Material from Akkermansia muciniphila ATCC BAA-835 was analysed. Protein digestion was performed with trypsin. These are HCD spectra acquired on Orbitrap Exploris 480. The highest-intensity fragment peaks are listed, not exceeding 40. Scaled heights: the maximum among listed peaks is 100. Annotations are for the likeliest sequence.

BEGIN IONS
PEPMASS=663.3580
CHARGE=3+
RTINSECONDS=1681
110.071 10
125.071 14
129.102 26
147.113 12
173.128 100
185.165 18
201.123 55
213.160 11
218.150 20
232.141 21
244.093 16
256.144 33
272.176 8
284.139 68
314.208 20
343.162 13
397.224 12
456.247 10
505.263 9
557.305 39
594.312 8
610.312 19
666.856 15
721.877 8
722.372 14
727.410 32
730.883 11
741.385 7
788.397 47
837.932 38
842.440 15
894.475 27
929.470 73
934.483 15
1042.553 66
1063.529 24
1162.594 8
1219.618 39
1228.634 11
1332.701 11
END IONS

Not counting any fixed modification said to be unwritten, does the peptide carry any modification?
No, nothing to report.

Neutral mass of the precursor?
1987.052 Da, i.e. (m/z − 1.00728) × 3.

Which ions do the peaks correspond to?
129.102	y1-H2O
147.113	y1
173.128	a2
185.165	IV-CO internal
201.123	b2
213.160	IV internal
218.150	y2
244.093	DQ internal
314.208	b3
343.162	VDQ internal
456.247	IVDQ internal
505.263	y5
610.312	y12^2+
666.856	y13^2+
721.877	y14-H2O^2+
722.372	y14-NH3^2+
730.883	y14^2+
788.397	y15^2+
837.932	y16^2+
894.475	y17^2+
934.483	y9
1063.529	y10
1162.594	y11
1219.618	y12
1332.701	y13

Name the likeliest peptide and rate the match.
SIIVDQLGVESDKVTADAK
Conf.: 99%

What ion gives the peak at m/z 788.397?
m/z 788.397: y15^2+, the last 15 residues (DQLGVESDKVTADAK), charge 2+.

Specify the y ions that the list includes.
y1, y2, y5, y9, y10, y11, y12, y13, y14, y15, y16 and y17.

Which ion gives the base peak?
The peak at m/z 173.128 is the ion a2, which here means the first 2 residues (SI), charge 1+, minus CO.

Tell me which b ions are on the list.
b2 and b3.